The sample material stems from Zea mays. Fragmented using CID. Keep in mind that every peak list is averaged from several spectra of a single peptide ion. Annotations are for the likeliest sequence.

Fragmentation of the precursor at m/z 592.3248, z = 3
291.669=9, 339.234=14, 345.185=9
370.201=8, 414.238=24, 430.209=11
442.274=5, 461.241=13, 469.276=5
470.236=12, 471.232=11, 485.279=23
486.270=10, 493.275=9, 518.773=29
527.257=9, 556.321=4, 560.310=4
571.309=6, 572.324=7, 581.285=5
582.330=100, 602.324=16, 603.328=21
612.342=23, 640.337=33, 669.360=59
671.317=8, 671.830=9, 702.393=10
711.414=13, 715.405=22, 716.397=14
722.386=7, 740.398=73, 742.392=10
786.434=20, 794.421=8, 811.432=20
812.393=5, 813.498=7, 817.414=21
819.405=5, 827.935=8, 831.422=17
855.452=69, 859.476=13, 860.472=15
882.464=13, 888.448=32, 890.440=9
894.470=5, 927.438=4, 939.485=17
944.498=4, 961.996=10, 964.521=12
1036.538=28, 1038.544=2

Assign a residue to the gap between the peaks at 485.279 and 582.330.
Observed difference: 97.051. Matching residue: proline (P). Residue mass: 97.053.

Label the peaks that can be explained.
{"y4": 414.24, "y5": 485.28, "y6": 582.33, "y6^2": 291.67, "y7": 669.36, "y8": 740.40, "y9": 811.43, "y10": 882.46, "y11": 939.49, "y12": 1036.54, "y12^2": 518.77, "b5": 470.24, "b7": 640.34, "b11": 964.52, "y8-18": 722.39, "y9-17": 794.42, "y11-18^2": 461.24, "a7": 612.34}

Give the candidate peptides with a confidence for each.
* PAGFPIGVPGAAASPAAAPR | very high

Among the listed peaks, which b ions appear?
b5, b7 and b11.